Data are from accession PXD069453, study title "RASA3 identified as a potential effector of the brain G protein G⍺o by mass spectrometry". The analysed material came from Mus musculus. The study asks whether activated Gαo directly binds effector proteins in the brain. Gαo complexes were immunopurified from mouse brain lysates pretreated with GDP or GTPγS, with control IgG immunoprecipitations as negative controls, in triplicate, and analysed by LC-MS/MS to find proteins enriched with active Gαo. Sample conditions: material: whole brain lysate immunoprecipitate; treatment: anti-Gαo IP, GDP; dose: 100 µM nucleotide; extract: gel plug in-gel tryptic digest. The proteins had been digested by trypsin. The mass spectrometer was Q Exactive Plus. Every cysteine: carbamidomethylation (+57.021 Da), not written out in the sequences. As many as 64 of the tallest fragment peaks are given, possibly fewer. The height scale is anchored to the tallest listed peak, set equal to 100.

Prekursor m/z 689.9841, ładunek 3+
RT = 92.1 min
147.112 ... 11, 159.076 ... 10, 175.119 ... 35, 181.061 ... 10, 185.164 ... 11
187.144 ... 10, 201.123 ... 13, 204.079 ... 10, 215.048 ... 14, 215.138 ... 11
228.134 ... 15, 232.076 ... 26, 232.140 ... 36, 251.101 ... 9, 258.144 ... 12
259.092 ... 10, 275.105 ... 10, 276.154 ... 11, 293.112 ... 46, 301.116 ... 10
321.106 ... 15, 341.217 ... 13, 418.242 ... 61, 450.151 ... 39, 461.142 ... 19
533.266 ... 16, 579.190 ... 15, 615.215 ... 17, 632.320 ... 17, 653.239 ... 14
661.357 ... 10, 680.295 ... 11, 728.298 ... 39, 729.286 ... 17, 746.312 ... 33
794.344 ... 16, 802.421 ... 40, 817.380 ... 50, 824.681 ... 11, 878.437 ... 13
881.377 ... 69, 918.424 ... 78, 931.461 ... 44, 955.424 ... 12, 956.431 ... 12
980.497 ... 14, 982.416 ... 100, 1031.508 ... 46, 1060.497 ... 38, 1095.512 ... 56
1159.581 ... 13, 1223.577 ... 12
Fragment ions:
175.119: y(1) +R
232.140: y(2) +G
418.242: y(4) +SV
533.266: y(5) +D
680.295: y(6) +M(ox)
794.344: y(7) +N
881.377: y(8) +S
982.416: y(9) +T
1095.512: y(10) +I
1223.577: y(11) +Q
232.076: b(2) +AC
461.142: b(4) +ND
746.312: b(7) +ATL
817.380: y(8)-CH4SO
918.424: y(9)-CH4SO
1031.508: y(10)-CH4SO
615.215: b(6)-H2O
728.298: b(7)-H2O
729.286: b(7)-NH3
955.424: b(9)-H2O
956.431: b(9)-NH3
204.079: a(2)
187.144: TL-CO internal
215.138: TL internal
228.134: VQ internal
301.116: NDA internal
341.217: LVQ internal
What it could be: {"ACNDATLVQITSNM(ox)DSVGR": "99%"}
Modified residues: oxidation on M14
Monoisotopic mass: 2066.9361 Da
Precursor error: -2.7 ppm
Matched intensity: 65%
Source protein: Guanine nucleotide-binding protein subunit beta-4 (Gnb4, P29387)
Position in protein: 24-42
Protein's organism: Mus musculus
Order not fixed by the main ion series: A1-C2, N3-D4, A5-L7, S16-V17